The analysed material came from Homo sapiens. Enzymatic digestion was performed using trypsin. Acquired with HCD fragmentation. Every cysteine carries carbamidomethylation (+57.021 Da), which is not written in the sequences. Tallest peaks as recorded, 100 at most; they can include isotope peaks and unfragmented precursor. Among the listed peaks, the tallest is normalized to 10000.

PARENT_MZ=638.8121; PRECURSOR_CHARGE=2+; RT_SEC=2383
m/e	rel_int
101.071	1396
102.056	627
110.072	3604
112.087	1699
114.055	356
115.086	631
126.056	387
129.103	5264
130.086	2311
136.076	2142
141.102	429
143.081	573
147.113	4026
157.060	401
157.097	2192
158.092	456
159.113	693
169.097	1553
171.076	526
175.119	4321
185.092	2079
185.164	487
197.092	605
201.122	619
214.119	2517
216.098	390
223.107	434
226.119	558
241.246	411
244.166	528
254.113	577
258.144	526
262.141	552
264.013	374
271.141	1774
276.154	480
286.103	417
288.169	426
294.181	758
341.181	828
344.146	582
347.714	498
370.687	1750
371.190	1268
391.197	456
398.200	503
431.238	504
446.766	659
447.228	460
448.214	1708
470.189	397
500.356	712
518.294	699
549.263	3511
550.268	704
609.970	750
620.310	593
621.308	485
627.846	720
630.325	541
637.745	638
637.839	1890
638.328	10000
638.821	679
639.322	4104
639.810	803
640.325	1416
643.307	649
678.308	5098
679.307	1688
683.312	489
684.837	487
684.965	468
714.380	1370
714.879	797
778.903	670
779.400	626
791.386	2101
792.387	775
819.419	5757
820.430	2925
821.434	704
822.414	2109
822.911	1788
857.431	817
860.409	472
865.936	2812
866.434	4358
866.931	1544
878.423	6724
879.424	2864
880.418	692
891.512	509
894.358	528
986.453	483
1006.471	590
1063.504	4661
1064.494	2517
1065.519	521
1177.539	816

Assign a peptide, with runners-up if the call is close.
VNGQSLETGSER
Match probability: 99%

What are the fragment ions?
y1 175.12
y3 391.20
y4 448.21
y5 549.26
y6 678.31
y7 791.39
y8 878.42
y9 1006.47
y10 1063.50
y11 1177.54
b2 214.12
b3 271.14
y1-NH3 158.09
y8-H2O 860.41
b2-NH3 197.09
b3-NH3 254.11
Q immonium 101.07
E immonium 102.06
R-NH3 immonium 112.09
y5 13C 550.27
y6 13C 679.31
y7 13C 792.39
y8 13C 879.42

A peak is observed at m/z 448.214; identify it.
m/z 448.214 represents y4, namely the last 4 residues (GSER), charge 1+.

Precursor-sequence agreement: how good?
theoretical_mz=638.8100; error=+3.2 ppm.